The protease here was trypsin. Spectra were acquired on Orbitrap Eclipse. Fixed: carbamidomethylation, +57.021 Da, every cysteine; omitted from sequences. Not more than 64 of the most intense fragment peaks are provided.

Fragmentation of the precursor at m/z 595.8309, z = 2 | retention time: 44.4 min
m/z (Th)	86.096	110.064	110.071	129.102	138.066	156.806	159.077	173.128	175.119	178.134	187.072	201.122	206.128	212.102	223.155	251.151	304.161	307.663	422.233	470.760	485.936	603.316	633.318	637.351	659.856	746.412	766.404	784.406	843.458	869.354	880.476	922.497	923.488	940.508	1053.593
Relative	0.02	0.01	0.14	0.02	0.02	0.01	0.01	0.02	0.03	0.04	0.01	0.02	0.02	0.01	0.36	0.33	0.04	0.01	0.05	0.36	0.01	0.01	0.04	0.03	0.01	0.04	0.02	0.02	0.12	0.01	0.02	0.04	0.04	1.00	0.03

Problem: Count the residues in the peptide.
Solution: 10 residues in total.

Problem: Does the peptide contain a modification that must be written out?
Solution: No, none.

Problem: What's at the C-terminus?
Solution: Arginine, R.

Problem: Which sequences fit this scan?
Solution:
1) HLPPLSIEER - 99%

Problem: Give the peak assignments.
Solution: 86.096 = imm L/I, 110.071 = imm H, 173.128 = internal LS-28, 175.119 = y1, 201.122 = internal LS, 223.155 = a2, 251.151 = b2, 304.161 = y2, 422.233 = y7^2, 470.760 = y8^2, 633.318 = y5, 843.458 = y7, 922.497 = y8-18, 923.488 = y8-17, 940.508 = y8, 1053.593 = y9

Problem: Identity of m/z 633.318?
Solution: m/z 633.318 corresponds to y5, i.e. the last 5 residues (SIEER), charge 1+.

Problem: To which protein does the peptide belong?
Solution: Serine aminopeptidase S33 domain-containing protein (TGME49_286580, S8F5C0), residues 101 to 110.

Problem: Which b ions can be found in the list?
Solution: b2.

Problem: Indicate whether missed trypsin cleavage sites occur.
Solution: No site was missed.